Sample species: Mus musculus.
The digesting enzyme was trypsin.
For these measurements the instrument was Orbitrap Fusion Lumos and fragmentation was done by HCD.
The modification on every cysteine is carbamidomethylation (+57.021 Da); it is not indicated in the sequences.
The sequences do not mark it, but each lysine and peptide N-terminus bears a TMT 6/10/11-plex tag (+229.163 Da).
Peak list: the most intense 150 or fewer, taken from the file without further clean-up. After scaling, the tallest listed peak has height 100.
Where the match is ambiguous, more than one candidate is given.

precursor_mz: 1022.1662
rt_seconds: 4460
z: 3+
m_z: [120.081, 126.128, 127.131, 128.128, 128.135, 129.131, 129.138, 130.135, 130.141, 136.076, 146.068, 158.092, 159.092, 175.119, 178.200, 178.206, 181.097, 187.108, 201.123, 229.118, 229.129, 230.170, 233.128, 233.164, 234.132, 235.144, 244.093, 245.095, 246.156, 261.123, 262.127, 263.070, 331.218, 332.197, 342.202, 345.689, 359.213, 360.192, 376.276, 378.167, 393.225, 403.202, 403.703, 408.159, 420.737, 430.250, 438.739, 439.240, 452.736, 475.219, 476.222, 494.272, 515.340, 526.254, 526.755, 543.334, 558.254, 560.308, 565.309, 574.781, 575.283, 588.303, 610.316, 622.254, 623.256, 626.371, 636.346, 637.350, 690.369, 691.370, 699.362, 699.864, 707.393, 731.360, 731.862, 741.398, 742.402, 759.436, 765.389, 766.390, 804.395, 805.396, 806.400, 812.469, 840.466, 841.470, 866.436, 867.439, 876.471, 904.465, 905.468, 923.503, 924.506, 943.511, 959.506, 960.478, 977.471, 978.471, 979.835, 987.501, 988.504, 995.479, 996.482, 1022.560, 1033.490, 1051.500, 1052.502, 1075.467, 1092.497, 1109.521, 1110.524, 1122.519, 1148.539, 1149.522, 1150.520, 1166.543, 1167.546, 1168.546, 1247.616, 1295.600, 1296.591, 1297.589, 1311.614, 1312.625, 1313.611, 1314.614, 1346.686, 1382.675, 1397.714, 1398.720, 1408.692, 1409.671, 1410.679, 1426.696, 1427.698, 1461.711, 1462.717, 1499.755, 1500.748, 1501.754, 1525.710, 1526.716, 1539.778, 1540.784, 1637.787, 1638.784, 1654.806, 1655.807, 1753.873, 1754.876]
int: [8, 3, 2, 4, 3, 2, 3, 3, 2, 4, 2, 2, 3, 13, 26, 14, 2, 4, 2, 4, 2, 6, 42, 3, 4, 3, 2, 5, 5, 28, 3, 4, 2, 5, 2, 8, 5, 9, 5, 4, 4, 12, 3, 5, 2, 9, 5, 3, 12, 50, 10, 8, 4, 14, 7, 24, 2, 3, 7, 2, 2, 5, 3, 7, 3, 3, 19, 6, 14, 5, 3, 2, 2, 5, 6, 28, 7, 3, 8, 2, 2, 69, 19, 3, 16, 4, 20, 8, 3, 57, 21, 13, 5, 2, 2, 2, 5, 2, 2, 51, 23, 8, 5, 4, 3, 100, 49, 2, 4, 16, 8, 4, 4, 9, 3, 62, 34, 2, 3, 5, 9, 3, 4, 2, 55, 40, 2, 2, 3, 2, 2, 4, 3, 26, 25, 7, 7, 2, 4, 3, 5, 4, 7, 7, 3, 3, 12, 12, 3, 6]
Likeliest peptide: EALM[+15.9949]DVM[+15.9949]PYVDILFGNETEAATFAR 0.99
Precursor mass error: -0.1 ppm | Matched intensity: 84% | From protein: Adenosine kinase (Adk, P55264) | Residues: 224-248 | Protein's organism: Mus musculus | Observed mass: 3063.477 Da
Fragment annotation: 175.119 [y1]; 246.156 [y2]; 393.225 [y3]; 494.272 [y4]; 565.309 [y5]; 636.346 [y6]; 765.389 [y7]; 866.436 [y8]; 995.479 [y9]; 1109.521 [y10]; 1166.543 [y11]; 1313.611 [y12]; 1426.696 [y13]; 1539.778 [y14]; 1654.806 [y15]; 1753.873 [y16]; 359.213 [b1]; 430.250 [b2]; 543.334 [b3]; 690.369 [b4]; 805.396 [b5]; 904.465 [b6]; 1051.500 [b7]; 1311.614 [b9]; 1525.710 [b11]; 158.092 [y1-NH3]; 229.129 [y2-NH3]; 977.471 [y9-H2O]; 1092.497 [y10-NH3]; 1149.522 [y11-NH3]; 1295.600 [y12-H2O]; 1296.591 [y12-NH3]; 1408.692 [y13-H2O]; 1409.671 [y13-NH3]; 1637.787 [y15-NH3]; 626.371 [b4-CH4SO]; 741.398 [b5-CH4SO]; 840.466 [b6-CH4SO]; 987.501 [b7-CH4SO]; 1033.490 [b7-H2O]; 1247.616 [b9-CH4SO]; 1346.686 [b10-CH4SO]; 1461.711 [b11-CH4SO]; 331.218 [a1]; 515.340 [a3]; 876.471 [a6]; 201.123 [DI-CO internal]; 229.118 [DI internal]; 233.128 [PY-CO internal]; 244.093 [NE internal]; 245.095 [M[+15.9949]P internal]; 261.123 [PY internal]; 263.070 [M[+15.9949]D internal]; 342.202 [DIL internal]; 360.192 [PYV internal]; 378.167 [YVD internal]; 408.159 [M[+15.9949]PY internal]; 475.219 [LM[+15.9949]DV internal]; 588.303 [PYVDI internal]; 120.081 [imm(F)]; 136.076 [imm(Y)]; 230.170 [whole tag]; 126.128 [reporter]; 127.131 [reporter]; 128.128 [reporter]; 128.135 [reporter]; 129.131 [reporter]; 129.138 [reporter]; 130.135 [reporter]; 130.141 [reporter]; 234.132 [PY-CO internal isotope]; 262.127 [PY internal isotope]; 476.222 [LM[+15.9949]DV internal isotope]; 637.350 [y6 isotope]; 691.370 [b4 isotope]; 742.402 [b5-CH4SO isotope]; 766.390 [y7 isotope]; 806.400 [b5 isotope]; 841.470 [b6-CH4SO isotope]; 867.439 [y8 isotope]; 905.468 [b6 isotope]; 978.471 [y9-H2O isotope]; 988.504 [b7-CH4SO isotope]; 996.482 [y9 isotope]; 1052.502 [b7 isotope]; 1110.524 [y10 isotope]; 1150.520 [y11-NH3 isotope]; 1167.546 [y11 isotope]; 1168.546 [y11 2nd isotope]; 1297.589 [y12-NH3 isotope]; 1312.625 [b9 isotope]; 1314.614 [y12 isotope]; 1410.679 [y13-NH3 isotope]; 1427.698 [y13 isotope]; 1462.717 [b11-CH4SO isotope]; 1526.716 [b11 isotope]; 1540.784 [y14 isotope]; 1638.784 [y15-NH3 isotope]; 1655.807 [y15 isotope]; 1754.876 [y16 isotope]